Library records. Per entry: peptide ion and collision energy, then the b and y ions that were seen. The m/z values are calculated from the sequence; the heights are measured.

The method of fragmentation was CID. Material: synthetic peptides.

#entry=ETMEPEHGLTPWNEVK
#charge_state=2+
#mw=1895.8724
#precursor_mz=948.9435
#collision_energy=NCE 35
mass/charge	Rel. Int.	Annotation
489.267	0.05	y4
491.181	0.05	b4
590.809	0.17	y10++
675.346	0.02	y5
703.857	0.76	y12++
704.814	0.05	b12++
717.276	0.02	b6
768.378	0.07	y13++
772.399	1.00	y6
826.357	0.12	b14++
833.898	0.19	y14++
854.335	0.21	b7
873.446	0.36	y7
875.891	0.14	b15++
884.422	0.26	y15++
911.356	0.07	b8
986.531	0.10	y8
1024.440	0.26	b9
1043.552	0.67	y9
1125.488	0.43	b10
1180.611	0.31	y10
1309.654	0.02	y11
1406.706	0.71	y12
1408.620	0.10	b12
1522.663	0.05	b13
1651.706	0.17	b14
1750.774	0.10	b15
END

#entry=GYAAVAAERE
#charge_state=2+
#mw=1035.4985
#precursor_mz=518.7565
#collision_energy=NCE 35
mass/charge	Rel. Int.	Annotation
148.060	0.05	y1
221.092	0.08	b2
288.143	0.03	y5++
292.129	0.19	b3
304.162	0.14	y2
337.677	0.03	y6++
363.166	0.22	b4
373.196	0.03	y7++
408.714	0.08	y8++
433.204	0.33	y3
445.230	0.78	b9++
462.235	0.77	b5
490.246	0.08	y9++
504.241	0.64	y4
533.272	0.39	b6
575.278	1.00	y5
604.309	0.28	b7
674.347	0.34	y6
733.352	0.12	b8
745.384	0.22	y7
816.421	0.12	y8
889.453	0.45	b9
END

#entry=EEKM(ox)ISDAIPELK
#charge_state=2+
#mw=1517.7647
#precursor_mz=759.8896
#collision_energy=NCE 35
mass/charge	Rel. Int.	Annotation
259.092	0.01	b2
260.197	0.16	y2
367.673	0.02	b6++
387.187	0.03	b3
389.239	0.06	y3
393.224	0.01	y7++
425.187	0.02	b7++
436.740	0.05	y8++
460.705	0.02	b8++
486.292	1.00	y4
493.282	0.01	y9++
517.247	0.05	b9++
534.223	0.07	b4
565.774	0.07	b10++
566.800	0.03	y10++
599.376	0.11	y5
630.295	0.29	b11++
647.307	0.13	b5
670.413	0.25	y6
686.837	0.40	b12++
695.368	0.31	y12++
734.339	0.08	b6
785.440	0.12	y7
849.366	0.10	b7
872.472	0.37	y8
920.403	0.04	b8
985.556	0.17	y9
1033.487	0.29	b9
1130.540	0.09	b10
1132.592	0.18	y10
1259.582	0.08	b11
1260.687	0.08	y11
1372.667	0.12	b12
END

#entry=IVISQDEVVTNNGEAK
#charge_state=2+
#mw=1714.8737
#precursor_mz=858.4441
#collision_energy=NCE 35
mass/charge	Rel. Int.	Annotation
326.244	0.04	b3
404.214	0.07	y4
413.276	0.03	b4
518.257	0.07	y5
541.334	0.09	b5
632.300	0.30	y6
652.310	0.04	y12++
656.361	0.09	b6
695.826	0.08	y13++
733.348	1.00	y7
752.368	0.27	y14++
785.404	0.11	b7
801.902	0.02	y15++
832.416	0.70	y8
884.472	0.20	b8
931.484	0.21	y9
983.541	0.46	b9
1060.527	0.16	y10
1084.589	0.09	b10
1175.554	0.30	y11
1198.631	0.04	b11
1303.612	0.09	y12
1312.674	0.05	b12
1369.696	0.02	b13
1390.645	0.29	y13
1498.738	0.08	b14
1503.729	0.07	y14
1569.776	0.06	b15
END

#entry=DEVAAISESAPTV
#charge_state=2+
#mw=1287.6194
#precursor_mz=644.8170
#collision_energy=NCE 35
mass/charge	Rel. Int.	Annotation
245.077	0.01	b2
316.187	0.08	y3
344.145	0.02	b3
387.224	0.03	y4
415.182	0.02	b4
474.256	0.03	y5
486.219	0.10	b5
599.304	0.79	b6
603.298	0.03	y6
686.336	0.04	b7
690.330	1.00	y7
803.415	0.08	y8
815.378	0.03	b8
874.452	0.02	y9
902.410	0.05	b9
945.489	0.03	y10
973.447	0.06	b10
1171.548	0.02	b12
END